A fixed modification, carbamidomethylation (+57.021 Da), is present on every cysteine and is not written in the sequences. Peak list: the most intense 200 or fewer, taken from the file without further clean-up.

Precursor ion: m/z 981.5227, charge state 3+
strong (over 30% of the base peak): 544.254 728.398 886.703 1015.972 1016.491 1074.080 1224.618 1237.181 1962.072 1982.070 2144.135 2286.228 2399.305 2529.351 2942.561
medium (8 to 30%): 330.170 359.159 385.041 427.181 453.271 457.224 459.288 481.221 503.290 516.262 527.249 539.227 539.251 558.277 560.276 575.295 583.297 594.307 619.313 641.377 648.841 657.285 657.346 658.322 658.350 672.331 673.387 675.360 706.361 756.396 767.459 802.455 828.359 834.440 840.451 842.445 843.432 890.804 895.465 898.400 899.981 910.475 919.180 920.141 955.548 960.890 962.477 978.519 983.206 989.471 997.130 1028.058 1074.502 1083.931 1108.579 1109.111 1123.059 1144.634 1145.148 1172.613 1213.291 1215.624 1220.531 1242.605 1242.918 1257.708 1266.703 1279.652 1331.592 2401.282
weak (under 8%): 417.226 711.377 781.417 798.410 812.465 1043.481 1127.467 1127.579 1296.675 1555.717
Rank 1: SVDIEIAAYALLAHTLHHVSEGIPVMR
ID confidence: probable
Modified residues: none | Chemical formula: C132H212N36O38S | Monoisotopic mass: 2941.5484 Da | Intensity explained: 20% | Bond coverage: 7 of 26 | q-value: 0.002 | Neutral mass: 2941.546 Da | Order not fixed by the main ion series: S1-E5, A10-L12, A13-H18, S20-R27
Marked peaks: y21 = 2286.228 | y22 = 2399.305 | b5 = 544.254 | parent = 2942.561 | y19 = 2144.135 | b9 = 962.477 | y15^2 = 842.445 | b18^2 = 978.519 | b6 = 657.346 | b19^2 = 1028.058 | y14-NH3^2 = 798.410 | b8-H2O = 781.417

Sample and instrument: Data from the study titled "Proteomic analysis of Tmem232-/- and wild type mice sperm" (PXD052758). Sample species: Mus musculus. The sample: material: sperm from caudal epididymis; time: 8 weeks old; multiplexed genotypes: Tmem232 knockout and wild type. Peptides were generated by digestion with trypsin. The spectra were recorded on timsTOF Pro. Multiply charged fragments may be listed at their singly charged m/z, since the data were charge-deconvoluted.